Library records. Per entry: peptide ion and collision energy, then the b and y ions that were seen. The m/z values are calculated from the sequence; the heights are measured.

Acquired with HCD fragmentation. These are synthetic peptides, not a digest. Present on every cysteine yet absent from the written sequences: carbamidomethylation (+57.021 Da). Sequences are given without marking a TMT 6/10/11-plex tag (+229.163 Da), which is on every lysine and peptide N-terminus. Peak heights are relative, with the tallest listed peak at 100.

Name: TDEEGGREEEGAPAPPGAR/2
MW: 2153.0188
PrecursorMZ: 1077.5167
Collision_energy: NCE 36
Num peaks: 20
175.119 26 y1
331.218 8 b1
446.245 24 b2
497.283 32 y5
575.287 12 b3
665.373 22 y7
704.330 20 b4
725.855 34 y15^2+
745.334 9 b12^2+
790.377 23 y16^2+
793.432 38 y9
829.379 9 b14^2+
854.898 100 y17^2+
922.474 16 y10
1051.517 16 y11
1103.517 10 b8
1180.559 13 y12
1232.559 13 b9
1361.602 20 b10
1657.750 9 b14

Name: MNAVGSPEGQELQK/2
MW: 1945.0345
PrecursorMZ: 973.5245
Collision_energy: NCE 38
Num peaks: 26
361.211 42 b1
376.276 68 y1
475.254 73 b2
504.334 44 y2
546.291 100 b3
579.322 3 y8^2+
617.418 27 y3
645.359 54 b4
702.381 37 b5
746.461 17 y4
789.413 42 b6
874.520 4 y5
931.541 22 y6
1015.508 10 b8
1060.584 3 y7
1072.529 5 b9
1157.636 27 y8
1200.588 4 b10
1244.668 7 y9
1301.690 19 y10
1329.631 6 b11
1400.758 5 y11
1442.715 2 b12
1471.795 2 y12
1570.773 2 b13
1585.838 2 y13

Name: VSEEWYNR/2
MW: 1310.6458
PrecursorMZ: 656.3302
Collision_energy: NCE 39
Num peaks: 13
175.119 61 y1
289.162 9 y2
329.239 35 b1
416.271 16 b2
452.225 8 y3
545.313 30 b3
638.305 41 y4
674.356 100 b4
767.347 17 y5
860.435 43 b5
896.390 5 y6
983.422 32 y7
1023.498 10 b6